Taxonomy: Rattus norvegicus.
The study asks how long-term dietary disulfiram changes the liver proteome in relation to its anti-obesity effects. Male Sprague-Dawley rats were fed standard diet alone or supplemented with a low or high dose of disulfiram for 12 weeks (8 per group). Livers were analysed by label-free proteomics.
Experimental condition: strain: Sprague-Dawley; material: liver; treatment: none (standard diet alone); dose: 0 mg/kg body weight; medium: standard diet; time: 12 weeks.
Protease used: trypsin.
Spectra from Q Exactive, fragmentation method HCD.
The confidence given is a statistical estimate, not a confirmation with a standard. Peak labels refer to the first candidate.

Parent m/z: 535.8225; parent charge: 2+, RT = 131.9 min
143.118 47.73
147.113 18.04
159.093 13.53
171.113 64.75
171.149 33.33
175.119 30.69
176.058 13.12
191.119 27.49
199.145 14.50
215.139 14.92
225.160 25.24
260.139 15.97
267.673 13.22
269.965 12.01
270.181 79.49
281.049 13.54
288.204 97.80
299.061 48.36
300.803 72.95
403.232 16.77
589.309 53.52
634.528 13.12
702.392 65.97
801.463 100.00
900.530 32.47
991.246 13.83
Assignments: 175.119: y1 +R, 288.204: y2 +L, 403.232: y3 +D, 589.309: y4 +W, 702.392: y5 +I, 801.463: y6 +V, 900.530: y7 +V, 171.113: b2 +GL, 270.181: b3 +V, 143.118: a2, 171.149: int VV-CO, 199.145: int VV, 159.093: imm W
Sequences that fit:
* GLVVIWDLR, very strong, 99%
Formula: C51H83N13O12
Bond coverage: 7 of 8
Protein: LLGL scribble cell polarity complex component 2 (Llgl2, A0A8I5Y153)
Position in protein: 262-270
Organism: Rattus norvegicus
Observed mass: 1069.630 Da